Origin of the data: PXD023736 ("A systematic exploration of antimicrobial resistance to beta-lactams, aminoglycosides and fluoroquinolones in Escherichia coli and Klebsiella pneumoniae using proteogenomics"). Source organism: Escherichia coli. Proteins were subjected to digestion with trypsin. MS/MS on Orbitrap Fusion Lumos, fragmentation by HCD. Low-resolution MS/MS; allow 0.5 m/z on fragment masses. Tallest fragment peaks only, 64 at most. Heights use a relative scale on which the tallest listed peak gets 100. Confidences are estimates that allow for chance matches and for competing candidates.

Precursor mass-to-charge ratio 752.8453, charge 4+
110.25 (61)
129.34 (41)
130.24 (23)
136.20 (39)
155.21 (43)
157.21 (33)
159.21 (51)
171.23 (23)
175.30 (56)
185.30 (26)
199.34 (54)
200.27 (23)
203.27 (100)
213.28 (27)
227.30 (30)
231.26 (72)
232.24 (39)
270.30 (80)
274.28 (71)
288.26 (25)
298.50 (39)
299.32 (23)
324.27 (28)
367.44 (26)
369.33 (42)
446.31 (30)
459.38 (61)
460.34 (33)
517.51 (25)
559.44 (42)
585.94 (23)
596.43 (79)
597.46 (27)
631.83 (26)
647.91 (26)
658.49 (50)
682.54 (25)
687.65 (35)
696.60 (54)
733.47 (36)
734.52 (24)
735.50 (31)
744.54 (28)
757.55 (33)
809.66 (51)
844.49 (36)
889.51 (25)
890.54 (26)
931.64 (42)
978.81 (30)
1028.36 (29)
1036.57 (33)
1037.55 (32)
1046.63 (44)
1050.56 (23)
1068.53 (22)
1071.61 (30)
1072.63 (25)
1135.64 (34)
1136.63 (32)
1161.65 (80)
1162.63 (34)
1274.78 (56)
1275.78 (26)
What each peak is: 110.25 imm(H), 157.21 y1-H2O, 159.21 imm(W), 175.30 y1, 288.26 a2, 367.44 y6²⁺, 459.38 y4, 517.51 y8²⁺, 585.94 y15³⁺, 596.43 y5, 597.46 y5 iso1, 631.83 y11²⁺, 647.91 y16³⁺, 682.54 b5, 696.60 y12²⁺ or b11²⁺, 733.47 y6, 809.66 y14²⁺ or b13²⁺, 1028.36 y17²⁺, 1050.56 b9-H2O, 1068.53 b9
Possible identities: {"EWNHDASLDWHLLEGGDNWHHGVQR": "confident, 99%"}
Elemental formula: C133H182N42O40; Monoisotopic mass: 3007.3498 Da; Error: +0.7 ppm; Backbone bonds with an ion: 10 of 24; Organism: Escherichia coli; Observed mass: 3007.352 Da; Stretches of unproven order: E1-D5, A6-L8, H11-E14, G15-D17, N18-W19, G22-Q24